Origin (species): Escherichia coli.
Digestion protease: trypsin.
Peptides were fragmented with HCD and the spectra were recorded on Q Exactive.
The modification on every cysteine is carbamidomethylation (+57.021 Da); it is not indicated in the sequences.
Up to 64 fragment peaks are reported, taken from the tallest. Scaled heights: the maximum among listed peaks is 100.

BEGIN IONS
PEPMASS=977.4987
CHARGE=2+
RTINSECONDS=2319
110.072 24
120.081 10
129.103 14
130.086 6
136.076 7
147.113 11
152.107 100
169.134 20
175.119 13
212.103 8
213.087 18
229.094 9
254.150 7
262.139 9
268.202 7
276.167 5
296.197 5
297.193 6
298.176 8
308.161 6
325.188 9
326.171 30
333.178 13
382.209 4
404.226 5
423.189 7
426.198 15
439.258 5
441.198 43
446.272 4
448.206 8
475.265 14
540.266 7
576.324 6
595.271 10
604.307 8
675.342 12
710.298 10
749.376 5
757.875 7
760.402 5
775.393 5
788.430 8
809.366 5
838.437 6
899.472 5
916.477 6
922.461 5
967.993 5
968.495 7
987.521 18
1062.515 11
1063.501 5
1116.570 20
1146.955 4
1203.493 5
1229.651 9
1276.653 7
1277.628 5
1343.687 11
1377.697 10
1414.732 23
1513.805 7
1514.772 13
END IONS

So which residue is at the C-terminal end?
Arginine (R).

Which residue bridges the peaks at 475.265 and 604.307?
A gap of 129.042 fits glutamate (E), residue mass 129.043.

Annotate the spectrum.
441.198 b3 | 1414.732 y13 | 1116.570 y10 | 987.521 y9 | 475.265 y4 | 175.119 y1 | 675.342 y6 | 1343.687 y12 | 1229.651 y11 | 604.307 y5 | 788.430 y7 | 1513.805 y14 | 540.266 b4 | 968.495 prec-H2O^2 | 423.189 b3-H2O | 838.437 b7 | 916.477 y8 | 899.472 y8-NH3 | 276.167 y2 | 404.226 y3

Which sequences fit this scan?
DEK[+68.0262]VANLEAQLAEAQTR - very strong

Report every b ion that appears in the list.
b3, b4 and b7.

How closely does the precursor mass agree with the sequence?
Expected m/z 977.4974; deviation +1.3 ppm.

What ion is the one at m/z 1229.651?
m/z 1229.651 corresponds to y11, i.e. the last 11 residues (LEAQLAEAQTR), charge 1+.